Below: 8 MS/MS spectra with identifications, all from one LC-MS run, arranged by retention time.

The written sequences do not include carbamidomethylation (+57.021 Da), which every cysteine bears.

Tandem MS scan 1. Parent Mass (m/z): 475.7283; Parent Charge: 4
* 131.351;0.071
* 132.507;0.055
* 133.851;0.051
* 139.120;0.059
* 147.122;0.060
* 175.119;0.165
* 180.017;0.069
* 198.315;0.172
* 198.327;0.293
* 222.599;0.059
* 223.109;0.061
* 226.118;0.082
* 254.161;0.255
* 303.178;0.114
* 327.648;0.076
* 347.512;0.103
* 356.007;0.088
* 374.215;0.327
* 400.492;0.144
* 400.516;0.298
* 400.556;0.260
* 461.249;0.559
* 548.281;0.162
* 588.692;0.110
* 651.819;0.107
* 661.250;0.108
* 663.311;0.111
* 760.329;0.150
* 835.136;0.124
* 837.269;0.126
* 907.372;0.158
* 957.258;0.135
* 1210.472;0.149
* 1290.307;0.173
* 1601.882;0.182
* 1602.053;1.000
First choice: APRPQSNNKEDDSSAQR
How sure: 90%
Runners-up: nothing close
Calculated mass: 1898.8831 Da | Stretches of unproven order: A1-K9, E10-D11
Fragment matches:
* 131.351;0.071 "?"
* 132.507;0.055 "?"
* 133.851;0.051 "?"
* 139.120;0.059 "?"
* 147.122;0.060 "?"
* 175.119;0.165 "y(1)"
* 180.017;0.069 "?"
* 198.315;0.172 "?"
* 198.327;0.293 "?"
* 222.599;0.059 "?"
* 223.109;0.061 "?"
* 226.118;0.082 "?"
* 254.161;0.255 "?"
* 303.178;0.114 "y(2)"
* 327.648;0.076 "?"
* 347.512;0.103 "?"
* 356.007;0.088 "?"
* 374.215;0.327 "y(3)"
* 400.492;0.144 "?"
* 400.516;0.298 "?"
* 400.556;0.260 "?"
* 461.249;0.559 "y(4)"
* 548.281;0.162 "y(5)"
* 588.692;0.110 "?"
* 651.819;0.107 "?"
* 661.250;0.108 "?"
* 663.311;0.111 "y(6)"
* 760.329;0.150 "y(7)-H2O"
* 835.136;0.124 "?"
* 837.269;0.126 "?"
* 907.372;0.158 "y(8)"
* 957.258;0.135 "?"
* 1210.472;0.149 "?"
* 1290.307;0.173 "?"
* 1601.882;0.182 "?"
* 1602.053;1.000 "?"

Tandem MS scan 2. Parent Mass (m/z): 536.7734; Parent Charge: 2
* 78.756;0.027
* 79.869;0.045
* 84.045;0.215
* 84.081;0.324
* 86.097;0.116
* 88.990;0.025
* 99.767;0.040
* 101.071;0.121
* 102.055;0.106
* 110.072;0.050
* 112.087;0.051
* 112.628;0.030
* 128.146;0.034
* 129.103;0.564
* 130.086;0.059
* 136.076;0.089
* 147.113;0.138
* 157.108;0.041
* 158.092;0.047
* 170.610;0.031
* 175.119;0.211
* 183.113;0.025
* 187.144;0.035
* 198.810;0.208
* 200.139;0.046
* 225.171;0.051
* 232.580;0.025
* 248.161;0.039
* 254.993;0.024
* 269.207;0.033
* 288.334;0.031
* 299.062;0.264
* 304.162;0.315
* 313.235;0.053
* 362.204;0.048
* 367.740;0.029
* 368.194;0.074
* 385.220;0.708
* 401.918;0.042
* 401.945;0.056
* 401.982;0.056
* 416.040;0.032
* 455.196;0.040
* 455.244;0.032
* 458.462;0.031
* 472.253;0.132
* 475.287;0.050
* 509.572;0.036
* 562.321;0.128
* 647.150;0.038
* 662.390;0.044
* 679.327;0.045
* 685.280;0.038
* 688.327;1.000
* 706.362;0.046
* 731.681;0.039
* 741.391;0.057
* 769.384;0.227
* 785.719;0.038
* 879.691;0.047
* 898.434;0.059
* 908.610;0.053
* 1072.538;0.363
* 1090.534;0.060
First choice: RIDPSAEER
How sure: 90%
Runners-up: nothing close
Calculated mass: 1071.5309 Da | Stretches of unproven order: R1-D3, P4-E7
Fragment matches:
* 78.756;0.027 "?"
* 79.869;0.045 "?"
* 84.045;0.215 "immonium E-H2O"
* 84.081;0.324 "?"
* 86.097;0.116 "immonium L/I"
* 88.990;0.025 "?"
* 99.767;0.040 "?"
* 101.071;0.121 "?"
* 102.055;0.106 "immonium E"
* 110.072;0.050 "?"
* 112.087;0.051 "immonium R-NH3"
* 112.628;0.030 "?"
* 128.146;0.034 "?"
* 129.103;0.564 "?"
* 130.086;0.059 "?"
* 136.076;0.089 "?"
* 147.113;0.138 "?"
* 157.108;0.041 "y(1)-H2O"
* 158.092;0.047 "y(1)-NH3"
* 170.610;0.031 "?"
* 175.119;0.211 "y(1)"
* 183.113;0.025 "?"
* 187.144;0.035 "?"
* 198.810;0.208 "?"
* 200.139;0.046 "?"
* 225.171;0.051 "?"
* 232.580;0.025 "?"
* 248.161;0.039 "?"
* 254.993;0.024 "?"
* 269.207;0.033 "?"
* 288.334;0.031 "?"
* 299.062;0.264 "?"
* 304.162;0.315 "y(2)"
* 313.235;0.053 "?"
* 362.204;0.048 "?"
* 367.740;0.029 "?"
* 368.194;0.074 "b(3)-NH3"
* 385.220;0.708 "b(3)"
* 401.918;0.042 "?"
* 401.945;0.056 "?"
* 401.982;0.056 "?"
* 416.040;0.032 "?"
* 455.196;0.040 "?"
* 455.244;0.032 "?"
* 458.462;0.031 "?"
* 472.253;0.132 "?"
* 475.287;0.050 "?"
* 509.572;0.036 "?"
* 562.321;0.128 "?"
* 647.150;0.038 "?"
* 662.390;0.044 "?"
* 679.327;0.045 "?"
* 685.280;0.038 "?"
* 688.327;1.000 "y(6)"
* 706.362;0.046 "?"
* 731.681;0.039 "?"
* 741.391;0.057 "a(7)"
* 769.384;0.227 "b(7)"
* 785.719;0.038 "?"
* 879.691;0.047 "?"
* 898.434;0.059 "b(8)"
* 908.610;0.053 "?"
* 1072.538;0.363 "prec"
* 1090.534;0.060 "?"

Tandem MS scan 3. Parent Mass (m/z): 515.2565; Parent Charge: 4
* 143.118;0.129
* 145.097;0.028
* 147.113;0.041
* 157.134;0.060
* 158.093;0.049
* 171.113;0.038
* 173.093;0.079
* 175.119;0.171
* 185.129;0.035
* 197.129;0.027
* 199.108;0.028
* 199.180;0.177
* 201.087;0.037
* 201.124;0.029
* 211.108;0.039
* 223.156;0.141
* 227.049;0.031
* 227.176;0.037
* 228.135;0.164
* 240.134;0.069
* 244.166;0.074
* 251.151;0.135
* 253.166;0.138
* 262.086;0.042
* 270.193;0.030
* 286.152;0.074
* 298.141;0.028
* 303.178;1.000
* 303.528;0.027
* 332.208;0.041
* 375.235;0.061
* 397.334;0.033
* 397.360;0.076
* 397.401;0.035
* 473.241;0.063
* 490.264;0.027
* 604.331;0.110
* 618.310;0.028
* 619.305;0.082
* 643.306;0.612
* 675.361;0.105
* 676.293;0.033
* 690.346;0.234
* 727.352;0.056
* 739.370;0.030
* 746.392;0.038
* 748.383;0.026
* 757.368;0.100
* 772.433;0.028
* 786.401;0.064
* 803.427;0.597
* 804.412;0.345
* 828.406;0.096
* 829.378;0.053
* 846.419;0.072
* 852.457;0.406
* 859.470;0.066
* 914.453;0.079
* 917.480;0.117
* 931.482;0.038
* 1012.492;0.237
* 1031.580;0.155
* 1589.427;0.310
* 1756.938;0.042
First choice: TCLRPEAVADLREEDQR
How sure: 90%
Runners-up: nothing close
Calculated mass: 2056.9960 Da | Stretches of unproven order: T1-C2, L3-E6, V8-D10, L11-R12, E13-D15
Fragment matches:
* 143.118;0.129 "?"
* 145.097;0.028 "?"
* 147.113;0.041 "?"
* 157.134;0.060 "?"
* 158.093;0.049 "y(1)-NH3"
* 171.113;0.038 "?"
* 173.093;0.079 "?"
* 175.119;0.171 "y(1)"
* 185.129;0.035 "?"
* 197.129;0.027 "?"
* 199.108;0.028 "?"
* 199.180;0.177 "?"
* 201.087;0.037 "?"
* 201.124;0.029 "?"
* 211.108;0.039 "?"
* 223.156;0.141 "?"
* 227.049;0.031 "?"
* 227.176;0.037 "?"
* 228.135;0.164 "?"
* 240.134;0.069 "?"
* 244.166;0.074 "?"
* 251.151;0.135 "?"
* 253.166;0.138 "?"
* 262.086;0.042 "b(2)"
* 270.193;0.030 "?"
* 286.152;0.074 "y(2)-NH3"
* 298.141;0.028 "int(PEA)"
* 303.178;1.000 "y(2)"
* 303.528;0.027 "?"
* 332.208;0.041 "?"
* 375.235;0.061 "?"
* 397.334;0.033 "?"
* 397.360;0.076 "?"
* 397.401;0.035 "?"
* 473.241;0.063 "y(7)++"
* 490.264;0.027 "?"
* 604.331;0.110 "?"
* 618.310;0.028 "?"
* 619.305;0.082 "?"
* 643.306;0.612 "?"
* 675.361;0.105 "?"
* 676.293;0.033 "y(5)"
* 690.346;0.234 "?"
* 727.352;0.056 "?"
* 739.370;0.030 "?"
* 746.392;0.038 "?"
* 748.383;0.026 "?"
* 757.368;0.100 "b(6)"
* 772.433;0.028 "?"
* 786.401;0.064 "?"
* 803.427;0.597 "?"
* 804.412;0.345 "?"
* 828.406;0.096 "b(7)"
* 829.378;0.053 "?"
* 846.419;0.072 "?"
* 852.457;0.406 "?"
* 859.470;0.066 "?"
* 914.453;0.079 "?"
* 917.480;0.117 "?"
* 931.482;0.038 "?"
* 1012.492;0.237 "?"
* 1031.580;0.155 "?"
* 1589.427;0.310 "?"
* 1756.938;0.042 "?"

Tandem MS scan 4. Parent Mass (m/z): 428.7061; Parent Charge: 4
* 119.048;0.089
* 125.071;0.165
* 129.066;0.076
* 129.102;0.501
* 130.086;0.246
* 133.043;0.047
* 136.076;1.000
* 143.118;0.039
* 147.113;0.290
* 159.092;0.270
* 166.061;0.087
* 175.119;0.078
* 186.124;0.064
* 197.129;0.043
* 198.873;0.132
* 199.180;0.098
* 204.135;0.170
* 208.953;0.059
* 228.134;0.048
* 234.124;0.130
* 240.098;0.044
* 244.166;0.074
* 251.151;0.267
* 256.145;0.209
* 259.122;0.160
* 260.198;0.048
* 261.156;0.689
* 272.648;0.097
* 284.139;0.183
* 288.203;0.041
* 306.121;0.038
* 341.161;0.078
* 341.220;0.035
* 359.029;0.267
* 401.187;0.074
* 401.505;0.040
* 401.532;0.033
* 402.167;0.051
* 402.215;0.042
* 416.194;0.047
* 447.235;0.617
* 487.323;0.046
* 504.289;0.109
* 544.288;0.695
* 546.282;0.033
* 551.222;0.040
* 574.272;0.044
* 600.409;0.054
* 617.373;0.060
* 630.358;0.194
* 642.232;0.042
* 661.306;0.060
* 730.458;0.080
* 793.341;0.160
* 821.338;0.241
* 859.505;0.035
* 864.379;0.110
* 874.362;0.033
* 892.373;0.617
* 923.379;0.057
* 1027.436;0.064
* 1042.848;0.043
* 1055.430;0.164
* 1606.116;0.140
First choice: LHEGHSCAYLPWGGK
How sure: 99%
Runners-up: nothing close
Calculated mass: 1710.7937 Da | Stretches of unproven order: L1-H2, E3-H5
Fragment matches:
* 119.048;0.089 "?"
* 125.071;0.165 "?"
* 129.066;0.076 "?"
* 129.102;0.501 "y(1)-H2O"
* 130.086;0.246 "y(1)-NH3"
* 133.043;0.047 "immonium C(cam)"
* 136.076;1.000 "immonium Y"
* 143.118;0.039 "?"
* 147.113;0.290 "y(1)"
* 159.092;0.270 "immonium W"
* 166.061;0.087 "?"
* 175.119;0.078 "?"
* 186.124;0.064 "y(2)-H2O"
* 197.129;0.043 "?"
* 198.873;0.132 "?"
* 199.180;0.098 "?"
* 204.135;0.170 "y(2)"
* 208.953;0.059 "?"
* 228.134;0.048 "?"
* 234.124;0.130 "?"
* 240.098;0.044 "?"
* 244.166;0.074 "?"
* 251.151;0.267 "b(2)"
* 256.145;0.209 "int(PW-CO)"
* 259.122;0.160 "?"
* 260.198;0.048 "?"
* 261.156;0.689 "y(3)"
* 272.648;0.097 "y(5)++"
* 284.139;0.183 "int(PW)"
* 288.203;0.041 "?"
* 306.121;0.038 "?"
* 341.161;0.078 "int(PWG)"
* 341.220;0.035 "?"
* 359.029;0.267 "?"
* 401.187;0.074 "?"
* 401.505;0.040 "?"
* 401.532;0.033 "?"
* 402.167;0.051 "b(7)-H2O++"
* 402.215;0.042 "?"
* 416.194;0.047 "?"
* 447.235;0.617 "y(4)"
* 487.323;0.046 "?"
* 504.289;0.109 "?"
* 544.288;0.695 "y(5)"
* 546.282;0.033 "a(5)"
* 551.222;0.040 "?"
* 574.272;0.044 "b(5)"
* 600.409;0.054 "?"
* 617.373;0.060 "?"
* 630.358;0.194 "?"
* 642.232;0.042 "?"
* 661.306;0.060 "b(6)"
* 730.458;0.080 "?"
* 793.341;0.160 "a(7)"
* 821.338;0.241 "b(7)"
* 859.505;0.035 "?"
* 864.379;0.110 "a(8)"
* 874.362;0.033 "b(8)-H2O"
* 892.373;0.617 "b(8)"
* 923.379;0.057 "?"
* 1027.436;0.064 "a(9)"
* 1042.848;0.043 "?"
* 1055.430;0.164 "b(9)"
* 1606.116;0.140 "?"

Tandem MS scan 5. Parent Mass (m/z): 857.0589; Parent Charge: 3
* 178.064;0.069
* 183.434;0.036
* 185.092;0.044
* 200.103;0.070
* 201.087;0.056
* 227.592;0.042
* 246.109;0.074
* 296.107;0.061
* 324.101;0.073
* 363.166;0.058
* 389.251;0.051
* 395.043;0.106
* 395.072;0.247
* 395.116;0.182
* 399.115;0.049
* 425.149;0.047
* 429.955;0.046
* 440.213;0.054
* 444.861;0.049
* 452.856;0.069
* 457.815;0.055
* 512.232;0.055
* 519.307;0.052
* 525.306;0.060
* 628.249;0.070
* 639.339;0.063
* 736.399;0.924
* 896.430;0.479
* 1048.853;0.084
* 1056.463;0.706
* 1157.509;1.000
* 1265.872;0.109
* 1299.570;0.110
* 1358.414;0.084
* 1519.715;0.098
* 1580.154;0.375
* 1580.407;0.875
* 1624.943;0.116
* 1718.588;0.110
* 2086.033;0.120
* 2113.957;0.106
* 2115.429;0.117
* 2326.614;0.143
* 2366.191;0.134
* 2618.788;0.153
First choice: SGTYCYKPLNDITCCPSYTIR
How sure: 90%
Runners-up: nothing close
Calculated mass: 2568.1447 Da | Stretches of unproven order: S1-T3, Y4-D11, P16-Y18, T19-R21
Fragment matches:
* 178.064;0.069 "?"
* 183.434;0.036 "?"
* 185.092;0.044 "int(PS)"
* 200.103;0.070 "?"
* 201.087;0.056 "?"
* 227.592;0.042 "?"
* 246.109;0.074 "b(3)"
* 296.107;0.061 "int(YC-CO)"
* 324.101;0.073 "int(YC)"
* 363.166;0.058 "?"
* 389.251;0.051 "y(3)"
* 395.043;0.106 "?"
* 395.072;0.247 "?"
* 395.116;0.182 "?"
* 399.115;0.049 "?"
* 425.149;0.047 "int(TYC)"
* 429.955;0.046 "?"
* 440.213;0.054 "int(PLND)"
* 444.861;0.049 "?"
* 452.856;0.069 "?"
* 457.815;0.055 "?"
* 512.232;0.055 "?"
* 519.307;0.052 "?"
* 525.306;0.060 "?"
* 628.249;0.070 "?"
* 639.339;0.063 "?"
* 736.399;0.924 "y(6)"
* 896.430;0.479 "y(7)"
* 1048.853;0.084 "?"
* 1056.463;0.706 "y(8)"
* 1157.509;1.000 "y(9)"
* 1265.872;0.109 "?"
* 1299.570;0.110 "b(11)"
* 1358.414;0.084 "?"
* 1519.715;0.098 "?"
* 1580.154;0.375 "?"
* 1580.407;0.875 "?"
* 1624.943;0.116 "?"
* 1718.588;0.110 "?"
* 2086.033;0.120 "?"
* 2113.957;0.106 "?"
* 2115.429;0.117 "?"
* 2326.614;0.143 "?"
* 2366.191;0.134 "?"
* 2618.788;0.153 "?"

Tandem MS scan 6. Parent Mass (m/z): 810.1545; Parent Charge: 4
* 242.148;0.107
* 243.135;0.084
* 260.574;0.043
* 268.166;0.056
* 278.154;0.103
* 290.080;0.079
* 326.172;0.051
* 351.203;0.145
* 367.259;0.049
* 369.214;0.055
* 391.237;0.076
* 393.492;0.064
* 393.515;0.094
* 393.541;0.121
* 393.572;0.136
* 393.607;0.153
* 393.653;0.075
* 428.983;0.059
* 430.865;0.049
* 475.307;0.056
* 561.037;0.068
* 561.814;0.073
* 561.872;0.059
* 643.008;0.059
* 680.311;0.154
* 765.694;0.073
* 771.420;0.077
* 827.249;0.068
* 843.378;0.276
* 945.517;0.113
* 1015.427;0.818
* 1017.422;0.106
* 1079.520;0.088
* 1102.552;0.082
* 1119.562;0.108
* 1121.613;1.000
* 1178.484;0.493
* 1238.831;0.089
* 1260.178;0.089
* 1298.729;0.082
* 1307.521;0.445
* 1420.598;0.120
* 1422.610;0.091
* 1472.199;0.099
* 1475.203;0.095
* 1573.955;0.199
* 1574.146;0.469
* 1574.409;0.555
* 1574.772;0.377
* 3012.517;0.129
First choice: KIQPAHFDALPLGTSLQLEYGDYCELMK
How sure: 90%
Runners-up: nothing close
Calculated mass: 3236.5886 Da | Stretches of unproven order: K1-L10, P11-Q17, G21-D22, C24-E25, M27-K28
Fragment matches:
* 242.148;0.107 "int(IQ)"
* 243.135;0.084 "int(LE)"
* 260.574;0.043 "?"
* 268.166;0.056 "int(PLG)"
* 278.154;0.103 "y(2)"
* 290.080;0.079 "int(CE)"
* 326.172;0.051 "?"
* 351.203;0.145 "?"
* 367.259;0.049 "?"
* 369.214;0.055 "int(PLGT)"
* 391.237;0.076 "y(3)"
* 393.492;0.064 "?"
* 393.515;0.094 "?"
* 393.541;0.121 "?"
* 393.572;0.136 "?"
* 393.607;0.153 "?"
* 393.653;0.075 "?"
* 428.983;0.059 "?"
* 430.865;0.049 "?"
* 475.307;0.056 "?"
* 561.037;0.068 "?"
* 561.814;0.073 "?"
* 561.872;0.059 "?"
* 643.008;0.059 "?"
* 680.311;0.154 "y(5)"
* 765.694;0.073 "?"
* 771.420;0.077 "?"
* 827.249;0.068 "?"
* 843.378;0.276 "y(6)"
* 945.517;0.113 "?"
* 1015.427;0.818 "y(8)"
* 1017.422;0.106 "?"
* 1079.520;0.088 "?"
* 1102.552;0.082 "?"
* 1119.562;0.108 "?"
* 1121.613;1.000 "b(10)"
* 1178.484;0.493 "y(9)"
* 1238.831;0.089 "?"
* 1260.178;0.089 "?"
* 1298.729;0.082 "?"
* 1307.521;0.445 "y(10)"
* 1420.598;0.120 "y(11)"
* 1422.610;0.091 "?"
* 1472.199;0.099 "b(26)-NH3++"
* 1475.203;0.095 "?"
* 1573.955;0.199 "?"
* 1574.146;0.469 "?"
* 1574.409;0.555 "?"
* 1574.772;0.377 "?"
* 3012.517;0.129 "?"

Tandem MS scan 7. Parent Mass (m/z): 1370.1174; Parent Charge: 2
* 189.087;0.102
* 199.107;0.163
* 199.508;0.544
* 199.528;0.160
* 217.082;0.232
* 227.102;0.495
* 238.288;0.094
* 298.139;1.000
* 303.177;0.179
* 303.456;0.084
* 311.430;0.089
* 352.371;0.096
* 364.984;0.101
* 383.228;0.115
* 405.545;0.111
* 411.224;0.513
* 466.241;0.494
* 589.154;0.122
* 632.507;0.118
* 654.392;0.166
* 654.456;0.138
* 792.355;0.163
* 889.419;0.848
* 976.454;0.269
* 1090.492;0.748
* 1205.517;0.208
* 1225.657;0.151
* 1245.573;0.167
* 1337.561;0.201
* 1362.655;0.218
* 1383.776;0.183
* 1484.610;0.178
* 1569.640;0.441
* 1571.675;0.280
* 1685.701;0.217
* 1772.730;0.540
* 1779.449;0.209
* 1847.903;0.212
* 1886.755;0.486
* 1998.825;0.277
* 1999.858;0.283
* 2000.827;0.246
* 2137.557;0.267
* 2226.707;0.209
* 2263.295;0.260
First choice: SEIPEALLDSNSFMDNSPYYYQR
How sure: 90%
Runners-up: nothing close
Calculated mass: 2738.2170 Da | Stretches of unproven order: S1-E2, I3-L7, D9-M14, P18-Y20, Q22-R23
Fragment matches:
* 189.087;0.102 "a(2)"
* 199.107;0.163 "?"
* 199.508;0.544 "?"
* 199.528;0.160 "?"
* 217.082;0.232 "b(2)"
* 227.102;0.495 "?"
* 238.288;0.094 "?"
* 298.139;1.000 "int(PEA)"
* 303.177;0.179 "y(2)"
* 303.456;0.084 "?"
* 311.430;0.089 "?"
* 352.371;0.096 "?"
* 364.984;0.101 "?"
* 383.228;0.115 "?"
* 405.545;0.111 "?"
* 411.224;0.513 "int(IPEA)"
* 466.241;0.494 "y(3)"
* 589.154;0.122 "?"
* 632.507;0.118 "?"
* 654.392;0.166 "?"
* 654.456;0.138 "?"
* 792.355;0.163 "?"
* 889.419;0.848 "y(6)"
* 976.454;0.269 "y(7)"
* 1090.492;0.748 "y(8)"
* 1205.517;0.208 "y(9)"
* 1225.657;0.151 "?"
* 1245.573;0.167 "?"
* 1337.561;0.201 "?"
* 1362.655;0.218 "?"
* 1383.776;0.183 "?"
* 1484.610;0.178 "?"
* 1569.640;0.441 "?"
* 1571.675;0.280 "?"
* 1685.701;0.217 "?"
* 1772.730;0.540 "?"
* 1779.449;0.209 "?"
* 1847.903;0.212 "?"
* 1886.755;0.486 "y(15)"
* 1998.825;0.277 "?"
* 1999.858;0.283 "y(16)"
* 2000.827;0.246 "?"
* 2137.557;0.267 "?"
* 2226.707;0.209 "?"
* 2263.295;0.260 "?"

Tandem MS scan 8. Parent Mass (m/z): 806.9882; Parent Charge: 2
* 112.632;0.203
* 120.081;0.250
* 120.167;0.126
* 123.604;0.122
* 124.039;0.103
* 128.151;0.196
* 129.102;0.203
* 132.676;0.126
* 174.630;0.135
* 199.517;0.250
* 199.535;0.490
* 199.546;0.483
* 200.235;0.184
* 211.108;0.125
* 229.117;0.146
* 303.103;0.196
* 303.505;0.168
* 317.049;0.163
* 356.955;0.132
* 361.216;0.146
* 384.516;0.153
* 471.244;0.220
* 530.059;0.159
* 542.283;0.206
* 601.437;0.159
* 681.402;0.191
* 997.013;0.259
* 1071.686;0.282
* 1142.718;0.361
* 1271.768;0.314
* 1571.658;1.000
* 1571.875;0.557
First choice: [+42.0106]-SVLEAVLQTLKTLR
How sure: 90%
Runners-up: nothing close
Calculated mass: 1611.9560 Da | Stretches of unproven order: S1-V2, V6-R14
Fragment matches:
* 112.632;0.203 "?"
* 120.081;0.250 "?"
* 120.167;0.126 "?"
* 123.604;0.122 "?"
* 124.039;0.103 "?"
* 128.151;0.196 "?"
* 129.102;0.203 "?"
* 132.676;0.126 "?"
* 174.630;0.135 "?"
* 199.517;0.250 "?"
* 199.535;0.490 "?"
* 199.546;0.483 "?"
* 200.235;0.184 "?"
* 211.108;0.125 "b(2)-H2O"
* 229.117;0.146 "b(2)"
* 303.103;0.196 "?"
* 303.505;0.168 "?"
* 317.049;0.163 "?"
* 356.955;0.132 "?"
* 361.216;0.146 "?"
* 384.516;0.153 "?"
* 471.244;0.220 "b(4)"
* 530.059;0.159 "?"
* 542.283;0.206 "b(5)"
* 601.437;0.159 "?"
* 681.402;0.191 "?"
* 997.013;0.259 "?"
* 1071.686;0.282 "y(9)"
* 1142.718;0.361 "y(10)"
* 1271.768;0.314 "y(11)"
* 1571.658;1.000 "?"
* 1571.875;0.557 "?"

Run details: Biological source: Schistosoma mansoni. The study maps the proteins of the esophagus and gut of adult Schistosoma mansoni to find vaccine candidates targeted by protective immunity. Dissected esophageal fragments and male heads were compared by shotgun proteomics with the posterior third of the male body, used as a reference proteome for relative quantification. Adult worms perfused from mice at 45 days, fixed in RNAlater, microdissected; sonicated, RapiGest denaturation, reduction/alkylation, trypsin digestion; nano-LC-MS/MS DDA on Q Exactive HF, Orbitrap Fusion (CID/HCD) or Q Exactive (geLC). Sample conditions: material: esophageal fragment; time: adult, 45 days after mouse infection. Proteolytic enzyme: trypsin.